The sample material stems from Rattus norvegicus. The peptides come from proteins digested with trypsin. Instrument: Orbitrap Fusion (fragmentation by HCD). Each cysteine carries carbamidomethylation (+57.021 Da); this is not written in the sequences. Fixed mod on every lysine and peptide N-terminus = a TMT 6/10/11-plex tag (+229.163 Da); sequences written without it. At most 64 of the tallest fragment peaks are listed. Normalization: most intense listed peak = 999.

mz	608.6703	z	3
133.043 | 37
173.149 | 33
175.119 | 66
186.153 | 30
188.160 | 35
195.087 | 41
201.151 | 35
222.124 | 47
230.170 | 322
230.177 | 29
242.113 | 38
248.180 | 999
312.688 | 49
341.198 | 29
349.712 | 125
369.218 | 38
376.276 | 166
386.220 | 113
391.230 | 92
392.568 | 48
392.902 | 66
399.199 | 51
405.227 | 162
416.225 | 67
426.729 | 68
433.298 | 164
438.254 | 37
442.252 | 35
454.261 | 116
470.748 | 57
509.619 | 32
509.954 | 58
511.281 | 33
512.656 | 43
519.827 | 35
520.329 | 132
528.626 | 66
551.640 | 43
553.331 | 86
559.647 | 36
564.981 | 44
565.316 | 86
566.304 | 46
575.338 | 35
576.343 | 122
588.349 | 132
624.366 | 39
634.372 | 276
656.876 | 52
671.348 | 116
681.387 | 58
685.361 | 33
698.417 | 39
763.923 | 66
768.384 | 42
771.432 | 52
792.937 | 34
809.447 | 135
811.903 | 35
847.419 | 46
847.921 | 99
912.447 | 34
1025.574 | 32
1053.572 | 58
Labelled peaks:
y1	376.28
y3	520.33
y5	634.37
y6	771.43
y6++	386.22
b2	454.26
b3	553.33
b4	624.37
b4++	312.69
b5	681.39
b5++	341.20
b6	809.45
b6++	405.23
b7++	470.75
b8	1053.57
a8	1025.57
intact tag	230.17
First choice: SHVAGQMLHGGGSK, 98%
Mods: only the fixed ones
Theoretical neutral mass: 1822.9878 Da
Precursor mass error: +0.7 ppm
Share of listed intensity explained: 34%
Organism: Rattus norvegicus
Residues the ladder does not order: S1-H2, G12-S13